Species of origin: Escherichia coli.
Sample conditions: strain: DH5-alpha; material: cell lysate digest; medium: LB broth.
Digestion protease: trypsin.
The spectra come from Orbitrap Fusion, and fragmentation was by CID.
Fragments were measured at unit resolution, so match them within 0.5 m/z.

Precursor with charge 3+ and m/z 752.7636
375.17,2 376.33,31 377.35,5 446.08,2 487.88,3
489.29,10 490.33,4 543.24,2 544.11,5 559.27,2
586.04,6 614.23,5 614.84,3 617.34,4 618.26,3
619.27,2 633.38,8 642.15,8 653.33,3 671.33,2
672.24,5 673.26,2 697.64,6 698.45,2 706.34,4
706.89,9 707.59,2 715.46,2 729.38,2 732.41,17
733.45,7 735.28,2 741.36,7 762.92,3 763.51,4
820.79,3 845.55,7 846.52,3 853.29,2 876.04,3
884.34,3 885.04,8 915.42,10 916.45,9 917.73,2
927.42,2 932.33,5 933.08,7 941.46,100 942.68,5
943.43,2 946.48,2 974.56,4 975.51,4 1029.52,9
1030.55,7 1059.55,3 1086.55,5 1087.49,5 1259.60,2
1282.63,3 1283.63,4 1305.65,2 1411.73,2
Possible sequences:
#1 (+229.16)-VTIEGWNGPVEIDQIK(+229.16) - near certain, 99%
Modifications: a TMT 6/10/11-plex tag on the N-terminus and a TMT 6/10/11-plex tag on K16
Monoisotopic mass: 2255.2567 Da
Explained intensity: 65%
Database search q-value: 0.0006
Taxon: Escherichia coli
Observed mass: 2255.269 Da
Assignments:
- 376.33: y1
- 377.35: y1 13C
- 487.88: y6^2+
- 489.29: y2
- 490.33: y2 13C
- 543.24: b3
- 586.04: y8^2+
- 614.23: y9^2+
- 617.34: y3
- 642.15: b10^2+
- 671.33: y10^2+
- 706.34: b11^2+
- 715.46: y4-NH3
- 729.38: b5
- 732.41: y4
- 733.45: y4 13C
- 762.92: b12^2+
- 845.55: y5
- 846.52: y5 13C
- 915.42: b6
- 941.46: b15^2+
- 974.56: y6
- 1029.52: b7
- 1030.55: b7 13C
- 1086.55: b8
- 1282.63: b10
- 1411.73: b11